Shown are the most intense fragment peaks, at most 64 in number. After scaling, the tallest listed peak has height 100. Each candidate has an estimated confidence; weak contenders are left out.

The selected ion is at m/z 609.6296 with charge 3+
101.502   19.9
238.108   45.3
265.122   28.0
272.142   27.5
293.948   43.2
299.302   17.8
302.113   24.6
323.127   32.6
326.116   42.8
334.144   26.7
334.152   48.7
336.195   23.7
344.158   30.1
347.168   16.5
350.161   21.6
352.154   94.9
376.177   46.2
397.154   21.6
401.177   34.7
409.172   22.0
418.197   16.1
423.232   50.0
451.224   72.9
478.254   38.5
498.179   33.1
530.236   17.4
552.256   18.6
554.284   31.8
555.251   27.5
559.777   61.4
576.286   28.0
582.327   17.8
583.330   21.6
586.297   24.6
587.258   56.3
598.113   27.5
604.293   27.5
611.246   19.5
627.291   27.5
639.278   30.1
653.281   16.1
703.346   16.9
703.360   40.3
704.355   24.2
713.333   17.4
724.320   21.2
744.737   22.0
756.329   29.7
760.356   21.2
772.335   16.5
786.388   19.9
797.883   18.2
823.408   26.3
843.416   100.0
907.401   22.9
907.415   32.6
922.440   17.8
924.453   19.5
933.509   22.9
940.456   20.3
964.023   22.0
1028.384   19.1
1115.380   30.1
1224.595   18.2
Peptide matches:
  DVHVMGALPGM(ox)VWQDR [high, 90%]
Molecular formula: C79H123N23O23S2
Calculated mass: 1825.8604 Da
Explained intensity: 30%
Backbone bonds with an ion: 8 of 15
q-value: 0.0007
Explained peaks: y3 (418.197) | y4 (604.293) | y5 (703.346) | y7 (907.415) | b3 (352.154) | b4 (451.224) | b6 (639.278) | b8 (823.408) | y3-NH3 (401.177) | y4-NH3 (587.258) | y6-CH4SO (786.388) | y8-CH4SO (940.456) | y14-H2O(2+) (797.883) | b3-H2O (334.152) | b14-H2O(2+) (760.356) | a4 (423.232)

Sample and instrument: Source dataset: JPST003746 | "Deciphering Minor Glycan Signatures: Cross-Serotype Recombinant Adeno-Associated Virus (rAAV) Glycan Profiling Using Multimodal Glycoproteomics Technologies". Conditions of this sample: organism: adeno-associated virus (recombinant vector); material: purified recombinant AAV vector preparation. Digestion was done with Asp-N. Data acquired on timsTOF fleX MALDI-2.